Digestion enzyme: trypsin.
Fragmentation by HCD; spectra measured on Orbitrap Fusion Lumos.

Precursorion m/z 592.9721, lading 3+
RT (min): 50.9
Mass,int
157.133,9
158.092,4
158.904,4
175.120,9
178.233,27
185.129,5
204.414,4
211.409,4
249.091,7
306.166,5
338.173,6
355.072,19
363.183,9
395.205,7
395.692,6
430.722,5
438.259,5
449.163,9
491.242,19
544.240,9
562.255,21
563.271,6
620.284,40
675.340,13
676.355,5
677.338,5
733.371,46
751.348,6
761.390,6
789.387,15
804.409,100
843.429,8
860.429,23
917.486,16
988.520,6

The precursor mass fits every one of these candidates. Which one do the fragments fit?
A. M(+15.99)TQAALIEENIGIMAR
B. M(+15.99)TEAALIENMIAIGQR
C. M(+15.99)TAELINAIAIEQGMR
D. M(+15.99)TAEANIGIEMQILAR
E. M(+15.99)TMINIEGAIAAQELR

Answer: C
Per candidate, the matched b and y ions number 2 for A, 3 for B, 13 for C, 3 for D and 2 for E.

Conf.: 99%
Peak annotations: {"y7": 804.409, "y6": 733.371, "y5": 620.284, "b8": 860.429, "b5": 562.255, "y4": 491.242, "y8": 917.486, "b7": 789.387, "b6": 675.340, "y3": 363.183, "y1": 175.120, "b5-H2O": 544.240, "AI-CO internal": 157.133, "b2": 249.091, "a7": 761.390, "y9": 988.520, "AI internal": 185.129, "y1-NH3": 158.092}